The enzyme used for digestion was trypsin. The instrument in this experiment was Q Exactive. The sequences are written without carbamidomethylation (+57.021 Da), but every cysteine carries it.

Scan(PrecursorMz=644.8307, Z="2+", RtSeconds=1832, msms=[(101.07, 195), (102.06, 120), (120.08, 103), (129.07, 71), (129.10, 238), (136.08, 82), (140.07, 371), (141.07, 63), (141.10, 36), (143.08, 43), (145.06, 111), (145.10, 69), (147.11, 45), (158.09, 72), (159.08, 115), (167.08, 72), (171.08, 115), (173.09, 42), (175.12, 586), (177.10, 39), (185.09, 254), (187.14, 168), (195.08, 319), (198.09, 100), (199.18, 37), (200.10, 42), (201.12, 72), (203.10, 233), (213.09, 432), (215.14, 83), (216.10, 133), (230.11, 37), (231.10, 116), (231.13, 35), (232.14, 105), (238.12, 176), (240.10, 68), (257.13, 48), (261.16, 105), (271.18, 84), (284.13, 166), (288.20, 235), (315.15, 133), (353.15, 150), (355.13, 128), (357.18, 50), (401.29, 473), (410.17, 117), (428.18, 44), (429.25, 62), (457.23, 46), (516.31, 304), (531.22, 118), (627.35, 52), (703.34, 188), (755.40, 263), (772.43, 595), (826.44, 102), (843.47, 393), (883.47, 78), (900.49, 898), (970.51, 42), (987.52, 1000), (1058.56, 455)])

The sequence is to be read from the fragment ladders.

For the precursor at m/z 644.8307 in charge state 2+, the neutral mass is 1287.647 Da.

Starting from water plus a proton (19.018), the y series reads from the C-terminus:
y1 175.12: +156.10 = R
y2 288.20: +113.08 = L/I
y3 401.29: +113.09 = L/I
y4 516.31: +115.02 = D
y6 772.43: +256.12 = a mass that would fit Q + Q
y7 843.47: +71.04 = A
y8 900.49: +57.02 = G
y9 987.52: +87.03 = S
y10 1058.56: +71.04 = A
Final y -> MH+: 230.09 = a gap, perhaps E + T, or M + V

That gives [gap 230.09]ASGA[gap 256.12]DLLR; these steps do not settle the rest. Any L could be I.

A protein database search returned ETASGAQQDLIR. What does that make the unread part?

230.09: ET, 230.090 by calculation
256.12: QQ, 256.117 by calculation
The peptide's calculated mass is 1287.642 Da.

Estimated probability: 99%
Peak identities: {"101.07": "immonium Q", "102.06": "a1+", "129.07": "int. GA", "141.07": "int. AS-H2O", "145.06": "int. SG", "145.10": "int. TA-CO", "158.09": "y1-NH3+", "159.08": "int. AS", "173.09": "int. TA", "175.12": "y1+", "198.09": "int. ASG-H2O", "200.10": "int. AQ", "203.10": "a2+", "213.09": "b2-H2O+", "216.10": "int. ASG", "231.10": "b2+", "257.13": "int. QQ", "271.18": "y2-NH3+", "284.13": "b3-H2O+", "288.20": "y2+", "357.18": "int. QDL", "401.29": "y3+", "428.18": "b5-H2O+", "516.31": "y4+", "627.35": "y5-NH3+", "755.40": "y6-NH3+", "772.43": "y6+", "826.44": "y7-NH3+", "843.47": "y7+", "883.47": "y8-NH3+", "900.49": "y8+", "987.52": "y9+", "1058.56": "y10+"}